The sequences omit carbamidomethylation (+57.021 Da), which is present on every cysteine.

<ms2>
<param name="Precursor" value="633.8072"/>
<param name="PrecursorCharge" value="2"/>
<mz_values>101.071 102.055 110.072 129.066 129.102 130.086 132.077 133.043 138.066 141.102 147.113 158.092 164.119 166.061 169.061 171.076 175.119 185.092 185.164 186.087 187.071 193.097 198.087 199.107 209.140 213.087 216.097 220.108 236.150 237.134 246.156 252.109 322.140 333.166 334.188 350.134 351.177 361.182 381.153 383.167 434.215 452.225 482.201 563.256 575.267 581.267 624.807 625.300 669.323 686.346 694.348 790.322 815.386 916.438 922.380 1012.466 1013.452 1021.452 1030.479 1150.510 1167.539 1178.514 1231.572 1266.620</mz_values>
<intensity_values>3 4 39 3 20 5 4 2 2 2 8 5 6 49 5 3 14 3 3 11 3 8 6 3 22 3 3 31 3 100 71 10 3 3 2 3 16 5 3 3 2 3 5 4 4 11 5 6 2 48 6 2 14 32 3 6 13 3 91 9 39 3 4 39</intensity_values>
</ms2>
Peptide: VHNTEPVEN(deam)AR - 0.99
Formula: C52H83N17O20
Intensity explained: 70%
Bonds covered: 8 of 10
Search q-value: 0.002
Taxon: Mus musculus
Precursor neutral mass: 1265.600 Da
Stretches of unproven order: P6-E8
What each peak is: immonium E (102.055) | immonium H (110.072) | y1-NH3 (158.092) | y1 (175.119) | int N(deam)A (187.071) | int NT-H2O (198.087) | a2 (209.140) | int NT (216.097) | b2 (237.134) | y2 (246.156) | int HN (252.109) | b3-H2O (333.166) | b3 (351.177) | y3 (361.182) | b4-H2O (434.215) | b4 (452.225) | int HNTE (482.201) | b5-H2O (563.256) | y10-H2O++ (575.267) | b5 (581.267) | precursor-H2O++ (624.807) | y6-NH3 (669.323) | y6 (686.346) | y7 (815.386) | y8 (916.438) | y9-H2O (1012.466) | y9-NH3 (1013.452) | b9 (1021.452) | y9 (1030.479) | y10-NH3 (1150.510) | y10 (1167.539)

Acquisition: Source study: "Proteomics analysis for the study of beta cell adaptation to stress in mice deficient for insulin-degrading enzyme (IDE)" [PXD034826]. The sample analysed here came from Mus musculus. Recorded for this sample: strain: NOD; material: pancreatic islets. The digesting enzyme was trypsin. Mass spectrometer: timsTOF. Fragment m/z values are singly charged equivalents where a charge could be assigned, and as recorded otherwise.